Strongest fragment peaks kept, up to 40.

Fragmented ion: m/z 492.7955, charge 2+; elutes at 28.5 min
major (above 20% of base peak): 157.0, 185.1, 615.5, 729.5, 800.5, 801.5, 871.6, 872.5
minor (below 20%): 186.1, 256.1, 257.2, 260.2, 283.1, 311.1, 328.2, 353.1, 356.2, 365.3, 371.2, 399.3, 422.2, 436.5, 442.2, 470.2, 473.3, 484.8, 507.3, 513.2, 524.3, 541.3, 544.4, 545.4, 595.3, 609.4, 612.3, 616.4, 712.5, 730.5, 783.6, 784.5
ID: IAANAANVLK 99%
Modifications: none
Molecular formula: C43H77N13O13
Precursor error: +0.1 ppm
Bonds covered: 7 of 9
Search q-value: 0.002
Explained peaks:
y2: 260.2
y4: 473.3
y5: 544.4
y6: 615.5
y7: 729.5
y7 2+: 365.3
y8: 800.5
y9: 871.6
y9 2+: 436.5
b2: 185.1
b3: 256.1
y7-NH3: 712.5
b4-NH3: 353.1
b7-NH3: 609.4
a2: 157.0
y6 M+1: 616.4
y7 M+1: 730.5
y8 M+1: 801.5
y9 M+1: 872.5

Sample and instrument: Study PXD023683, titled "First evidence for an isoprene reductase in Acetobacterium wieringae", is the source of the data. Sample conditions: organism: enrichment culture (Acetobacterium wieringae and Comamonas sp.); material: cells; medium: H2/bicarbonate minimal medium; treatment: isoprene; time: 10 days. The protease used was trypsin. Which instrument and fragmentation? Orbitrap Fusion Lumos and HCD. Expect fragment mass errors of up to 0.5 m/z.